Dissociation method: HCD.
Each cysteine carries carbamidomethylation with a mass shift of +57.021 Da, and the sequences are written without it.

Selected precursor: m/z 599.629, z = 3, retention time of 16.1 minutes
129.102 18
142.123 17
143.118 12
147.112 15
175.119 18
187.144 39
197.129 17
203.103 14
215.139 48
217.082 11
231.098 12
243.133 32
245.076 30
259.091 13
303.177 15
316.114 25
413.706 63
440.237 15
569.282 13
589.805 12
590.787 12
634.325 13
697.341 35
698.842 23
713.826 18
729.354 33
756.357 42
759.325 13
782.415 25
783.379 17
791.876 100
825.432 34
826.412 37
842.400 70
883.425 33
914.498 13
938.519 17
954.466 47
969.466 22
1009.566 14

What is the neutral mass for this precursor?
Result 1795.865 Da; calc: (m/z − 1.00728) × 3.

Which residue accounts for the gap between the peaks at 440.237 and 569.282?
The observed gap, 129.045, agrees with the residue mass of glutamate (E), 129.043.

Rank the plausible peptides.
#1 LTADEEEALKQEHQR (99%)

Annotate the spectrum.
- 791.876: y_13++
- 842.400: y_14++
- 215.139: b_2
- 756.357: y_12++
- 187.144: a_2
- 697.341: y_5
- 825.432: y_6
- 245.076: internal DE
- 316.114: internal ADE
- 698.842: y_11++
- 175.119: y_1
- 938.519: y_7
- 197.129: b_2-H2O
- 440.237: y_3
- 303.177: y_2
- 569.282: y_4
- 634.325: y_10++
- 259.091: internal EE
- 231.098: internal EE-CO
- 217.082: internal DE-CO